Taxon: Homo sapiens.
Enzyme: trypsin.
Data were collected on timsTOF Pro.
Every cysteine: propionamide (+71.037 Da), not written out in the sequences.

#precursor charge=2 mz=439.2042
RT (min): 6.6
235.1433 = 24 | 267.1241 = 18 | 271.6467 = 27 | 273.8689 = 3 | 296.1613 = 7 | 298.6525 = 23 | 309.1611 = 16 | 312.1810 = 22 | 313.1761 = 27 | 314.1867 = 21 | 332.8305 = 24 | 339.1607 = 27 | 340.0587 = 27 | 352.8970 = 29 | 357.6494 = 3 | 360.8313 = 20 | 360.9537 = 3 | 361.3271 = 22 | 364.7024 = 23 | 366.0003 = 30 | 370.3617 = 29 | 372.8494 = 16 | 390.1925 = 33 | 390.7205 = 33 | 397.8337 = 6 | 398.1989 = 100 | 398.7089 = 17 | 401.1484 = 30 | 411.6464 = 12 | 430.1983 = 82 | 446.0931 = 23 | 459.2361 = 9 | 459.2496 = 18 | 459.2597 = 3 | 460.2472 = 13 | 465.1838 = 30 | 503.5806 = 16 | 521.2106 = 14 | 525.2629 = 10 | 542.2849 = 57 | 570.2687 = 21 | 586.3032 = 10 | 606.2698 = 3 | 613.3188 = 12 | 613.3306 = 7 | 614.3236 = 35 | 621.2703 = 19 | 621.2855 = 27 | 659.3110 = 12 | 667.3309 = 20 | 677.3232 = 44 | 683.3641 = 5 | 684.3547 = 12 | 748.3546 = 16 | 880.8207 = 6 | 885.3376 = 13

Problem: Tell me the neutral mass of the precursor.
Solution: That works out to 876.394 Da: (m/z − 1.00728) × 2.

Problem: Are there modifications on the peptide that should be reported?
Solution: Yes. Modification entry: oxidation on M4.

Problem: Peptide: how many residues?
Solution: 7 residues in total.

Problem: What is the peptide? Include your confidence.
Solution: EAAM[Oxidation]FHR
ID confidence: 99%

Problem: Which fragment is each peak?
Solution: 312.1810 = y2 | 339.1607 = y5^2 | 401.1484 = b4-H2O | 430.1983 = precursor-H2O^2 | 459.2496 = y3 | 542.2849 = y4-CH4SO | 606.2698 = y4 | 613.3188 = y5-CH4SO | 677.3232 = y5 | 684.3547 = y6-CH4SO | 748.3546 = y6

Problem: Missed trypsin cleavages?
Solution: None were missed.

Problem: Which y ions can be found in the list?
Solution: y2, y3, y4, y5 and y6.

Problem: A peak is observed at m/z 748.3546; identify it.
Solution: Peak m/z 748.3546 -> y6: the last 6 residues (AAMFHR), charge 1+.